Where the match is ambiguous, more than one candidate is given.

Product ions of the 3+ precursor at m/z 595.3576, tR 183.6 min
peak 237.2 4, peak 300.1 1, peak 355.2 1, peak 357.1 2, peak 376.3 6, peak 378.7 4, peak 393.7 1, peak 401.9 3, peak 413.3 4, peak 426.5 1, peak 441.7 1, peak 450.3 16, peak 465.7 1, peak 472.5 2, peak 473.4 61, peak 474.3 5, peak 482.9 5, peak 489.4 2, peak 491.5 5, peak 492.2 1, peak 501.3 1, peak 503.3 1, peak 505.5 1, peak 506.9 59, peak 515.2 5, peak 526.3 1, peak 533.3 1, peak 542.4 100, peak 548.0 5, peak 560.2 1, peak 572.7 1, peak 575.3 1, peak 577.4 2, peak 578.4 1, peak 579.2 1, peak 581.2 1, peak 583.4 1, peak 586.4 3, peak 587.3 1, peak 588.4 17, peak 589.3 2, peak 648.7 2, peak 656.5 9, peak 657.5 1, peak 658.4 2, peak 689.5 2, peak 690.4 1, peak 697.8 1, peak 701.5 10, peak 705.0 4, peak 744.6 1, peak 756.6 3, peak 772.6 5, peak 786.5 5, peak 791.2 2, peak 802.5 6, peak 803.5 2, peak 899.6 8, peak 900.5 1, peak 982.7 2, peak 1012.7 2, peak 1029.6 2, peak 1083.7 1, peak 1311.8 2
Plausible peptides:
  (+229.16)-DEALQILALDPK(+229.16) (firm)
Formula: C75[13C]8H140N16[15N]2O24
Intensity explained: 74%
Backbone bonds with an ion: 7 of 11
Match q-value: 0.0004
Source protein: Activity-dependent neuroprotector homeobox protein 2 (ADNP2, Q6IQ32)
Protein positions: 1033-1044
Protein's organism: Homo sapiens
Precursor neutral mass: 1783.051 Da
Residues whose order the peaks leave open: D1-Q5
Assigned peaks: 237.2 [y2²⁺] | 376.3 [y1] | 450.3 [b6²⁺] | 473.4 [y2] | 506.9 [b7²⁺] | 542.4 [b8²⁺] | 588.4 [y3] | 589.3 [y3+i] | 701.5 [y4] | 705.0 [b11²⁺] | 772.6 [y5] | 786.5 [b5] | 899.6 [b6] | 900.5 [b6+i] | 1012.7 [b7] | 1083.7 [b8] | 1311.8 [b10]

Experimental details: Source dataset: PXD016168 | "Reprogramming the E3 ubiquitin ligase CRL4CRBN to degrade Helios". The biological source of the sample is Homo sapiens. Sample details: run type: fraction series; strain: Jurkat; material: cells; health: T-cell acute lymphoblastic leukemia cell line; time: 4 hours; tmt channels: vehicle (DMSO) x3, ALV1 1 µM, ALV2 1 µM; fraction: 22. Enzyme used for proteolysis: trypsin. Note that the data were acquired on Orbitrap Fusion Lumos with CID fragmentation. Low-resolution MS/MS; allow 0.5 m/z on fragment masses.